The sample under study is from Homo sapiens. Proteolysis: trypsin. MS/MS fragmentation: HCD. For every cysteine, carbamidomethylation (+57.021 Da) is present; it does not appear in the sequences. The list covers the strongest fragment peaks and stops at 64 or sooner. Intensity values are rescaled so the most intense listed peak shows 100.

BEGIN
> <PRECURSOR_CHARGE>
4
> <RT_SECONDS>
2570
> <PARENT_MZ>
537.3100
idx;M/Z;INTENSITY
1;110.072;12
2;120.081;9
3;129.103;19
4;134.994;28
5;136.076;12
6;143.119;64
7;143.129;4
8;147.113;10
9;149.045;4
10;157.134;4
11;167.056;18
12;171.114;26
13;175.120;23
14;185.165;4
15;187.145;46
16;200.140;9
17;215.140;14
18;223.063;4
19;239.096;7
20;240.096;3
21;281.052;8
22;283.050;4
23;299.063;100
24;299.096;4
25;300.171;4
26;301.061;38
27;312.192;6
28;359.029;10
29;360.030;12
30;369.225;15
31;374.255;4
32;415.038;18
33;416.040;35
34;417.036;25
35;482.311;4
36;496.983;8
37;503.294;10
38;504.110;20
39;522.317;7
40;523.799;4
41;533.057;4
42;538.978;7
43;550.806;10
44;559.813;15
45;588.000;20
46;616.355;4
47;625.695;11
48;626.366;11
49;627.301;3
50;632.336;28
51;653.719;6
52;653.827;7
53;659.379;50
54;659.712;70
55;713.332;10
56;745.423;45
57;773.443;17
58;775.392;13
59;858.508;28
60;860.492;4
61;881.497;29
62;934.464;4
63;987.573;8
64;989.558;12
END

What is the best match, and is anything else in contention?
- AVTIFIRGGNKMIIEEAKR, 0.99

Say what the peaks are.
120.081 [Imm-F], 143.119 [a2], 171.114 [b2], 175.120 [y1], 374.255 [y3], 503.294 [y4], 533.057 [p-NH3++++], 538.978 [y14+++], 550.806 [y9-NH3++], 588.000 [y15+++], 616.355 [y10++], 625.695 [y16+++], 632.336 [y5], 659.379 [y17+++], 659.712 [y17+++ 13C], 745.423 [y6], 881.497 [y15++], 989.558 [y8]

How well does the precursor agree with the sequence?
Using the theoretical m/z of 537.3096, one obtains an error of +0.8 ppm.

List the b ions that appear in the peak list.
b2.

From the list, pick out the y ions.
y1, y3, y4, y5, y6, y8, y10, y14, y15, y16 and y17.

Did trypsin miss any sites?
It contains 3, located after R7, K11 and K18.